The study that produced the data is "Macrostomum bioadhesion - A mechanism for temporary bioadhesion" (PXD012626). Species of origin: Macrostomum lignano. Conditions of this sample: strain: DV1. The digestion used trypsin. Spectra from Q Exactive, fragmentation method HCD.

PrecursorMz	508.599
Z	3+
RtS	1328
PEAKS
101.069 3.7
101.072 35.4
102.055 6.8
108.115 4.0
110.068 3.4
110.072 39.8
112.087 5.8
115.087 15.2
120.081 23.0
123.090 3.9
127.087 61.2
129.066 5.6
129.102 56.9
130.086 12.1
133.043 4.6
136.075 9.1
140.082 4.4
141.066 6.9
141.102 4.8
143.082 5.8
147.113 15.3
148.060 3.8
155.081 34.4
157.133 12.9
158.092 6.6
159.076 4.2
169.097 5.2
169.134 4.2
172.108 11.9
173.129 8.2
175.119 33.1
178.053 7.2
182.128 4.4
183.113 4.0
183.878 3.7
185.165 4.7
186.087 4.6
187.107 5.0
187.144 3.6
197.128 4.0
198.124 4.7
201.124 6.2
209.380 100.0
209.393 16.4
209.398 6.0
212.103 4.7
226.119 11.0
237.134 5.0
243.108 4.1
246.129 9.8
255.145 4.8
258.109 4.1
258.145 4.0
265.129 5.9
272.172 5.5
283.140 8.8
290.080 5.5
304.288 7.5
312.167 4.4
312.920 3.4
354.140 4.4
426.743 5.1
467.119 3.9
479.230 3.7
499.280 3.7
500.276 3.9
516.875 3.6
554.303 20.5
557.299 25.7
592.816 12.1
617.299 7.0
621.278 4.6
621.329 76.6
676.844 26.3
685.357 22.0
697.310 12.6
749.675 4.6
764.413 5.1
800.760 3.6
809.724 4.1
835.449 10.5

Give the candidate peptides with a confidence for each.
GPQGAGGFAARPQGPR
Chance of being right: 99%

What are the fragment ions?
101.072 (Imm-Q), 112.087 (Imm-R-NH3), 115.087 (int(AA-CO)), 120.081 (Imm-F), 127.087 (a2), 129.066 (int(GA)), 143.082 (int(AA)), 155.081 (b2), 158.092 (y1-NH3), 175.119 (y1), 186.087 (int(QG)), 198.124 (int(PQ-CO)), 226.119 (int(PQ)), 243.108 (int(GAGG)), 255.145 (a3), 265.129 (b3-H2O), 272.172 (y2), 283.140 (b3), 312.167 (y3-NH3), 426.743 (y8^2), 500.276 (y9^2), 554.303 (y5), 557.299 (y11^2), 592.816 (y12^2), 621.329 (y13^2), 676.844 (y14-NH3^2), 685.357 (y14^2), 764.413 (y7-NH3), 835.449 (y8-NH3)